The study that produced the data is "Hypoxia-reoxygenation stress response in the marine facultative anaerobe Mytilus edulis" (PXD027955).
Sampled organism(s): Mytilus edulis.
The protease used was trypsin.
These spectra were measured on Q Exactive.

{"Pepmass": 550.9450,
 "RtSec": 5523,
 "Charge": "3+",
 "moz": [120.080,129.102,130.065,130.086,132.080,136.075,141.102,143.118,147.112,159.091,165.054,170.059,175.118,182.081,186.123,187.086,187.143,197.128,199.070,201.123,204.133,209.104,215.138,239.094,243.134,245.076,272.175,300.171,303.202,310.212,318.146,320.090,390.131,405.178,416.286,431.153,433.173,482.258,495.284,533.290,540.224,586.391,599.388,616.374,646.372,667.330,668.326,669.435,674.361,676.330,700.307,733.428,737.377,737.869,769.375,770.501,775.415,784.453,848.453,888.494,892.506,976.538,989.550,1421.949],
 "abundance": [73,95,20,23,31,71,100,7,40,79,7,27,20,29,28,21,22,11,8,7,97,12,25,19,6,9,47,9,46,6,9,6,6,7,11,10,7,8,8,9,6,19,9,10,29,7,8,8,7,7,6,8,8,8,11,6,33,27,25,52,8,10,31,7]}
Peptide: IWEDMKDM(ox)GLLVGK
Estimated probability: 0.99
Could also be: none in contention
Molecular formula: C73H119N17O22S2
Monoisotopic mass: 1649.8157 Da
Bond coverage: 10 of 13
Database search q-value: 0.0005
Precursor neutral mass: 1649.813 Da
Assignments: 129.102 y1-H2O; 130.086 y1-NH3; 147.112 y1; 159.091 immonium W; 186.123 y2-H2O; 204.133 y2; 272.175 a2; 300.171 b2; 303.202 y3; 318.146 internal-M(ox)GL; 320.090 internal-DM(ox)G; 416.286 y4; 431.153 internal-WED; 433.173 internal-DM(ox)GL; 586.391 y6; 667.330 y12-H2O++; 676.330 y12++; 733.428 y7; 737.377 y13-CH4SO++; 769.375 y13++; 784.453 y8-CH4SO; 848.453 y8; 976.538 y9